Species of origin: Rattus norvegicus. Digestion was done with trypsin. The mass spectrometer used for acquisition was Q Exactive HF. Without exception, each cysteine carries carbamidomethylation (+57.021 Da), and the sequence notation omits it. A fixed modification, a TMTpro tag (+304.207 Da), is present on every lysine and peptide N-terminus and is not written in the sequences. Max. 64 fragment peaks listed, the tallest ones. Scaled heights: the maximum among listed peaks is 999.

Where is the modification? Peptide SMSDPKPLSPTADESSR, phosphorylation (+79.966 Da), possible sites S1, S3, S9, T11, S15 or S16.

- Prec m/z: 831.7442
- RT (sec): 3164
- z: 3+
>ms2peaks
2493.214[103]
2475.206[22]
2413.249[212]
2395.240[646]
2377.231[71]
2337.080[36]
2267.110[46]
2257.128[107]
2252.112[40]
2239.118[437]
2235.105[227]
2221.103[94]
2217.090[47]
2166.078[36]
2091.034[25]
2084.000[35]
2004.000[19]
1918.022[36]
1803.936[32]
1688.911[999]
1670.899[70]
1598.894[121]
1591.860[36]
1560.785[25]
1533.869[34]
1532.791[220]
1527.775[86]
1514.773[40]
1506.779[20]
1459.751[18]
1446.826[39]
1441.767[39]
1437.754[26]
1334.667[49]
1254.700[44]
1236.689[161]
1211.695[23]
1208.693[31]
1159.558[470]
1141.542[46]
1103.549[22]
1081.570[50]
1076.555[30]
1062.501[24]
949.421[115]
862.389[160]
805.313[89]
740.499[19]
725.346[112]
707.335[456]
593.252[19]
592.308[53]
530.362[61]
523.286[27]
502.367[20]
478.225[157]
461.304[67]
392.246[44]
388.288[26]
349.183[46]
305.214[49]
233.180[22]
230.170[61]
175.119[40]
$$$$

The modification is located at S3, i.e. SMS(ph)DPKPLSPTADESSR. A modification at S3 accounts for b1 at 392.246 and b2 at 523.286, whereas one at S1 does not. When tested against y9 at 949.421, y11 at 1159.558 and y13 at 1688.911, the placement at S3 holds and the placement at S9 does not. Modification at S3 explains y8 at 862.389, y11 at 1159.558 and y13 at 1688.911; modification at T11 does not.

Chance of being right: 99%
Annotation: y13 (1688.91), y11 (1159.56), b4-98 (707.34), b6-98 (1236.69), y8 (862.39), y4 (478.23), y9 (949.42), precursor (2493.21), b4 (805.31), b8-17 (1527.78), y13-18 (1670.90), int(PK) (530.36), b3-98 (592.31), b6 (1334.67), cleaved tag (305.21), y3 (349.18), y11-18 (1141.54), b1 (392.25), y1 (175.12), b8-98 (1446.83), b13-98 (1918.02), y12 (1591.86), b9-98 (1533.87), y14 (1803.94), b2 (523.29), y10 (1062.50), int(PK-28) (502.37), y16-98 (2004.00), int(PKPL) (740.50), y5 (593.25)